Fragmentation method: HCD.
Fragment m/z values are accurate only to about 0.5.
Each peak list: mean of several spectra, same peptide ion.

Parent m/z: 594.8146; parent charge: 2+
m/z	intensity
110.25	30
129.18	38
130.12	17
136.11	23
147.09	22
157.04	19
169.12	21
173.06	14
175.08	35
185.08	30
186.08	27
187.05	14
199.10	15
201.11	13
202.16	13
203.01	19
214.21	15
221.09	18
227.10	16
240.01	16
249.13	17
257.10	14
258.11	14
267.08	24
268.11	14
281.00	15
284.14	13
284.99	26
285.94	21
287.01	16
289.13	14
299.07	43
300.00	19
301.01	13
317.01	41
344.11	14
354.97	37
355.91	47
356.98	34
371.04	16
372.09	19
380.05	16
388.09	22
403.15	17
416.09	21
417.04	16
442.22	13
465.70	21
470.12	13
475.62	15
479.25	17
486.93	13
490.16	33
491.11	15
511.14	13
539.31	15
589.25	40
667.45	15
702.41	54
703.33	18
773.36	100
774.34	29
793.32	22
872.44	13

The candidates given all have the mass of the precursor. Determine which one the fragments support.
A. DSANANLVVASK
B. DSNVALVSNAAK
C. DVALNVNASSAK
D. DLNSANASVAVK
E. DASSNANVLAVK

B
The counts of b and y ions that match are 3 for A, 12 for B, 3 for C, 6 for D and 5 for E.

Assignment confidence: 99%
Fragment matches:
mz,ion
147.09,y1
175.08,a2
203.01,b2
289.13,y3
299.07,b3-18
317.01,b3
388.09,a4
403.15,y4
416.09,b4
470.12,b5-17
490.16,y5
491.11,y5 13C
589.25,y6
702.41,y7
703.33,y7 13C
773.36,y8
774.34,y8 13C
872.44,y9